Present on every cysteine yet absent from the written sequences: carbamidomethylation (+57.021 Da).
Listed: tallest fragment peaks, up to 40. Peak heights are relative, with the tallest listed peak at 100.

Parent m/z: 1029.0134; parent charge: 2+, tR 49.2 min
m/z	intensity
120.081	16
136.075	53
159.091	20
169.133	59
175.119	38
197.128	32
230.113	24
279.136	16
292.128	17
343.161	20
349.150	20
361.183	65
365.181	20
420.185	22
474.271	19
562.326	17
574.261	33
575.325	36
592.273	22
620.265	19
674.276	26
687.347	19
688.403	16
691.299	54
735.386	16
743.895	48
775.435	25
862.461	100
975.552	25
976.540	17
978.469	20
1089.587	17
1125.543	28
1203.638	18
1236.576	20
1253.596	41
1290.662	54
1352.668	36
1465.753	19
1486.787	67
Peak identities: {"562.326": "y_6", "978.469": "y_10", "1125.543": "y_11", "1253.596": "y_12", "1352.668": "y_13", "1465.753": "y_14", "230.113": "b_3", "592.273": "b_6", "1236.576": "y_12-NH3", "574.261": "b_6-H2O", "687.347": "b_7-H2O", "292.128": "internal AGY", "349.150": "internal GYQ", "420.185": "internal AGYQ", "120.081": "imm F", "136.075": "imm Y"}
Candidate: TAGYQALVQFTDAETATAAK
Reliability: strong
Precursor mass error: +0.5 ppm | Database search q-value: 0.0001 | Observed mass: 2056.012 Da | Stretches of unproven order: T1-G3, Y4-A6, T11-E14, T15-K20

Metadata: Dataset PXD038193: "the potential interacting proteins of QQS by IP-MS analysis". The sample analysed here came from Arabidopsis thaliana. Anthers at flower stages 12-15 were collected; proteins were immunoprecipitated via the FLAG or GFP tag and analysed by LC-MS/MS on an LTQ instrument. Conditions of this sample: material: anthers; time: flower stage 12-15; genotype: QQS overexpression (35S:QQS-Flag); extract: anti-FLAG immunoprecipitation. Cleaved with trypsin. Fragmentation by HCD; spectra measured on LTQ.